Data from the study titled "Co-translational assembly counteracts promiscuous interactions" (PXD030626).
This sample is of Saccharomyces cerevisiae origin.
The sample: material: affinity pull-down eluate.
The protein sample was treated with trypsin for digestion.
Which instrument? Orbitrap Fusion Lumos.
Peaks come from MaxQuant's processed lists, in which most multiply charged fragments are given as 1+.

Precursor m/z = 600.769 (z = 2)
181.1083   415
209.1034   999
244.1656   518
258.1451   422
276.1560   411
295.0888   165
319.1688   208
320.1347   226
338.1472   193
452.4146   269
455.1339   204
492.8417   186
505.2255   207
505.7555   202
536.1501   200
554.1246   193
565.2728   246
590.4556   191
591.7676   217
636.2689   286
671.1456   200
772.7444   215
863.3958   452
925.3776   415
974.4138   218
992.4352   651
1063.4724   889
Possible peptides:
  HAELNMNDEK, very strong, 99%
Theoretical neutral mass: 1199.5241 Da
Intensity explained: 67%
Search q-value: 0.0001
Taxon: Saccharomyces cerevisiae
Precursor neutral mass: 1199.523 Da
Order not fixed by the main ion series: L4-N5, N7-D8, E9-K10
Fragment matches: a2 at 181.1083, b2 at 209.1034, y2-H2O at 258.1451, y2 at 276.1560, b3-H2O at 320.1347, b3 at 338.1472, y4 at 505.2255, b5 at 565.2728, p-H2O++ at 591.7676, y5 at 636.2689, y7 at 863.3958, b8 at 925.3776, y8 at 992.4352, y9 at 1063.4724